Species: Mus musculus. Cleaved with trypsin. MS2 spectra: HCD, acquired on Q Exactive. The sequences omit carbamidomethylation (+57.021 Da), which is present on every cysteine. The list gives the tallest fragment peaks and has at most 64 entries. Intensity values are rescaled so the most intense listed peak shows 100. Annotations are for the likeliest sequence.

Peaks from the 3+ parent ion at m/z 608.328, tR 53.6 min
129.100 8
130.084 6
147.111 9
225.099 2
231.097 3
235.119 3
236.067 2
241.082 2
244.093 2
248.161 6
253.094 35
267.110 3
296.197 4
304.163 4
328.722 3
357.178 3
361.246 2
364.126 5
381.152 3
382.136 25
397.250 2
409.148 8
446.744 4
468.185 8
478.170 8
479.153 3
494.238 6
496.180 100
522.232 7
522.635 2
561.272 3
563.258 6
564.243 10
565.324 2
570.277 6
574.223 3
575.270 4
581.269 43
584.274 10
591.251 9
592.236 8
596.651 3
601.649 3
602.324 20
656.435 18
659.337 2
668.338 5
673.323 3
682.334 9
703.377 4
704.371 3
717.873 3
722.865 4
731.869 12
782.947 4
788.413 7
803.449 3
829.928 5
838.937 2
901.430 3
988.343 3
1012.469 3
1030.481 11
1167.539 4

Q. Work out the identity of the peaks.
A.
147.111 y1
248.161 y2
361.246 y3
656.435 y6
328.722 y6^2
397.250 y7^2
782.947 y14^2
901.430 b8
1030.481 b9
1167.539 b10
584.274 b10^2
682.334 b12^2
731.869 b13^2
788.413 b14^2
838.937 b15^2
130.084 y1-17
241.082 b2-18
668.338 b6-18
1012.469 b9-18
575.270 b10-18^2
673.323 b12-18^2
722.865 b13-18^2
829.928 b15-18^2
231.097 a2
602.324 parent-18^3
296.197 internal-PVV

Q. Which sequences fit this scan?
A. EEATRVSQEHPVVLTK
Certainty: very strong, 99%
Runners-up: none

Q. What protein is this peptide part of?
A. Carbamoyl-phosphate synthase [ammonia], mitochondrial (Cps1, Q8C196), residues 1153 to 1168.